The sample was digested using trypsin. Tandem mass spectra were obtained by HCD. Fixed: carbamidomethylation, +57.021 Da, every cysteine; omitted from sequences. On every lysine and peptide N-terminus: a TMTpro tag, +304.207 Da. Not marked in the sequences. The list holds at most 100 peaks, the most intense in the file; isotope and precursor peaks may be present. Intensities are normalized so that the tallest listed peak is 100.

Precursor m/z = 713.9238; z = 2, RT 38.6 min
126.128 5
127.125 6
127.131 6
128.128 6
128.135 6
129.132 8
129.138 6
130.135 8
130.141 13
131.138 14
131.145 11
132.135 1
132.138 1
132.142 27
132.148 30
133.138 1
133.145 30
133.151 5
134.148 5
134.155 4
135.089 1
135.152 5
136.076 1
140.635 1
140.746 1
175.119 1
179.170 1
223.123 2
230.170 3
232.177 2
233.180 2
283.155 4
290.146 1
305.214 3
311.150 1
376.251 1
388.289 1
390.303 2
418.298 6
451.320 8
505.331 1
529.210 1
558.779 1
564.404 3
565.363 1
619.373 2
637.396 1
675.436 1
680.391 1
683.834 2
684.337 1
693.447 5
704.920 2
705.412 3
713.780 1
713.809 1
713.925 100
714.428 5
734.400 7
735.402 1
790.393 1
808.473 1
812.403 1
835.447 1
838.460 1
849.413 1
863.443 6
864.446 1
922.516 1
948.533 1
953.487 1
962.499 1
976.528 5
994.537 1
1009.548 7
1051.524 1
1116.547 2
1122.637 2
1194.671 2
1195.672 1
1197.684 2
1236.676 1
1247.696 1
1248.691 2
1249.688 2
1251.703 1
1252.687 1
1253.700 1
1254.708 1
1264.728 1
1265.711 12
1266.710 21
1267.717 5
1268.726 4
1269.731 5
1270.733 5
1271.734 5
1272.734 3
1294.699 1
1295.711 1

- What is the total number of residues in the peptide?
  7 residues in total.

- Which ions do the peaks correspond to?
  451.32 y1, 564.40 y2, 693.45 y3, 808.47 y4, 922.52 y5, 1009.55 y6, 418.30 b1, 505.33 b2, 619.37 b3, 734.40 b4, 863.44 b5, 976.53 b6, 675.44 y3-H2O, 390.30 a1, 835.45 a5, 948.53 a6, 704.92 prec-H2O 2+, 705.41 prec-NH3 2+, 713.93 prec 2+, 305.21 intact tag, 126.13 reporter ion, 127.13 reporter ion, 127.13 reporter ion, 128.13 reporter ion, 128.14 reporter ion, 129.13 reporter ion, 129.14 reporter ion, 130.14 reporter ion, 130.14 reporter ion, 131.14 reporter ion, 131.15 reporter ion, 132.14 reporter ion, 132.14 reporter ion, 132.14 reporter ion, 132.15 reporter ion, 133.14 reporter ion, 133.15 reporter ion, 133.15 reporter ion, 134.15 reporter ion, 134.16 reporter ion, 135.15 reporter ion, 714.43 prec 2+ M+1, 735.40 b4 M+1, 864.45 b5 M+1

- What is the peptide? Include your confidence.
  1. LSNDEIK 99%